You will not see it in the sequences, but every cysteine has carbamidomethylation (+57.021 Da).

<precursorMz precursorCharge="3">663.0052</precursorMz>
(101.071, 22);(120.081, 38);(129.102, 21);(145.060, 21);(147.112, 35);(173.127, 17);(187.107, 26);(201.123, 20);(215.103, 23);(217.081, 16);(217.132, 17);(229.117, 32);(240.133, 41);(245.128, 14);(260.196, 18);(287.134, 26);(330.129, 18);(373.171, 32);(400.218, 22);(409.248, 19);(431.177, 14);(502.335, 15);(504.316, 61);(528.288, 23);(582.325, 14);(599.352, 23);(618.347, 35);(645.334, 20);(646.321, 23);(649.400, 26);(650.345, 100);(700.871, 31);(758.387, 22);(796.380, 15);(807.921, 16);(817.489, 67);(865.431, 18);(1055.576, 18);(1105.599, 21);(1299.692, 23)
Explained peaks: 650.345 = y(11)^2+; 504.316 = y(4); 240.133 = b(3)-H2O; 120.081 = imm. F; 618.347 = y(11)-CH4SO^2+; 147.112 = y(1); 229.117 = int(ID); 373.171 = b(4); 700.871 = y(12)^2+; 187.107 = int(DV-CO); 528.288 = y(9)^2+; 215.103 = int(DV); 1299.692 = y(11); 758.387 = y(13)^2+; 145.060 = b(2); 129.102 = y(1)-H2O; 201.123 = int(SI); 330.129 = int(DVD); 1055.576 = y(9); 865.431 = y(15)^2+; 260.196 = y(2); 217.132 = int(PF-CO); 173.127 = int(SI-CO); 217.081 = int(DT); 807.921 = y(14)^2+; 431.177 = int(DVDT); 245.128 = int(PF)
Sequence: GSIDVDTPFGPM[Oxidation]HLPFLK (very strong, 99%)
PTMs: oxidation on M12
Monoisotopic mass: 1985.9921 Da
Error: +0.8 ppm
Bonds covered: 10 of 17
Measured neutral mass: 1985.994 Da
Likely also present: SAQLIGEAISSNPAFITLR [z=3] - 287.134 = b(3); 400.218 = b(4); 502.335 = y(4); 649.400 = y(5); 817.489 = y(7); 1105.599 = y(10)

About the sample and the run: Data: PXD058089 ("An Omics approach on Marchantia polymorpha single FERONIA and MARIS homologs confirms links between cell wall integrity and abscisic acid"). Sample organism: Marchantia polymorpha. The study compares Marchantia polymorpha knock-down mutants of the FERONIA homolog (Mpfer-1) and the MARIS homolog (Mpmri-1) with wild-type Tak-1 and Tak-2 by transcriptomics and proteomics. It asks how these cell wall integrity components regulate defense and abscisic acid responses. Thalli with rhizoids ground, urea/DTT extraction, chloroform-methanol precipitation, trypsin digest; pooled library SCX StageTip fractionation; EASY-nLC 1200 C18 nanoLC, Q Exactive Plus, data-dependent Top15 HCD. The sample: run type: fraction series; material: thallus with rhizoids; pooled conditions: Tak-1, Tak-2, Mpfer-1, Mpmri-1; extract: strong cation exchange fractionation; fraction: SCX fraction 8. The protease here was trypsin. The fragmentation method was HCD, and the measurements were made on Q Exactive Plus.